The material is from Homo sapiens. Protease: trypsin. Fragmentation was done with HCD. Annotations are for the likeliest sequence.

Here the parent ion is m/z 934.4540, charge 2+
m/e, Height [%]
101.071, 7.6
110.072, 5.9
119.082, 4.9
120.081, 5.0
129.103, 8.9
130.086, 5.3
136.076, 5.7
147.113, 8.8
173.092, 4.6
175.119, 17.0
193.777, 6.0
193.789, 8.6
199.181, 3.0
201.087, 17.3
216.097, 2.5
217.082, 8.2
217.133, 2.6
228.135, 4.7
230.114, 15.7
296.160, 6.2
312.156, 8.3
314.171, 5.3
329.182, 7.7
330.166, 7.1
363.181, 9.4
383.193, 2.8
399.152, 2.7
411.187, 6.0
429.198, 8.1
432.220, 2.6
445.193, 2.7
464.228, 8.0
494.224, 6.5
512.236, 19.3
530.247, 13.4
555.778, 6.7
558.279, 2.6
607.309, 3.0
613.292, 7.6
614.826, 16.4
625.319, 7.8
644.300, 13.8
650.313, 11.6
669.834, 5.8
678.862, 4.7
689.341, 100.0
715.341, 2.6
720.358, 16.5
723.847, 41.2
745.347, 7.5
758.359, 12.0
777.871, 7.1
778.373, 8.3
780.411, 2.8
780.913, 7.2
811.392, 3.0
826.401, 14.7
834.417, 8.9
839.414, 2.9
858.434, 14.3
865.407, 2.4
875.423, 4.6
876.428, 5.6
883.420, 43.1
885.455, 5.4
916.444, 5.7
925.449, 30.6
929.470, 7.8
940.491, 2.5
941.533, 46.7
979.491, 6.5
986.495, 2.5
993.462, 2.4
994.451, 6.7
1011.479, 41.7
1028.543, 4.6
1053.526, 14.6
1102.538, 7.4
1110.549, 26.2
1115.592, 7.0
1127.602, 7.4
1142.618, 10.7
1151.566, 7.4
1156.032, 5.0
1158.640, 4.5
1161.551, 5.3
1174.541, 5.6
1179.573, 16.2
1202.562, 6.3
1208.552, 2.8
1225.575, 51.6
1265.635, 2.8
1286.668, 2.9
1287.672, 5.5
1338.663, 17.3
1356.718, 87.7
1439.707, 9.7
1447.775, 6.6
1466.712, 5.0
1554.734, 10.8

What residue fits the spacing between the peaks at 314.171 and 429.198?
Peak-to-peak difference 115.027; matches aspartate (D), residue mass 115.027.

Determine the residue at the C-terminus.
Arginine (R)

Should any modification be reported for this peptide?
No, nothing to report.

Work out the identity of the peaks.
y1 +R 175.119
y3 +GM 363.181
y4 +T 464.228
y6 +PQ 689.341
y7 +H 826.401
y8 +G 883.420
y9 +Q 1011.479
y10 +V 1110.549
y10^2+ 555.778
y11 +D 1225.575
y11^2+ 613.292
y12 +I 1338.663
y12^2+ 669.834
y13 +T 1439.707
y13^2+ 720.358
y14 +D 1554.734
y14^2+ 777.871
y15^2+ +L 834.417
b2 +EA 201.087
b3 +L 314.171
b4 +D 429.198
b5 +T 530.247
b7 +ID 758.359
b11 1179.573
y8-18 865.407
y9-18 993.462
y9-17 994.451
y11-17 1208.552
b3-18 296.160
b4-18 411.187
b5-18 512.236
b6-18 625.319
b8-18 839.414
b11-18 1161.551
a2 173.092
a11 1151.566
prec-18^2+ 925.449
int(DT) 217.082
int(VQ) 228.135
int(QT) 230.114
int(LDT-18) 312.156
int(LDT) 330.166
int(DTID) 445.193
immonium Q 101.071
immonium H 110.072
y14^2+ isotope 778.373

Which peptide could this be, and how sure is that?
EALDTIDVQGHPQTGMR
Match confidence: confident
Alternative assignments: none found

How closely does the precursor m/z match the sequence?
Error in ppm: +2.2 (calculated m/z 934.4520).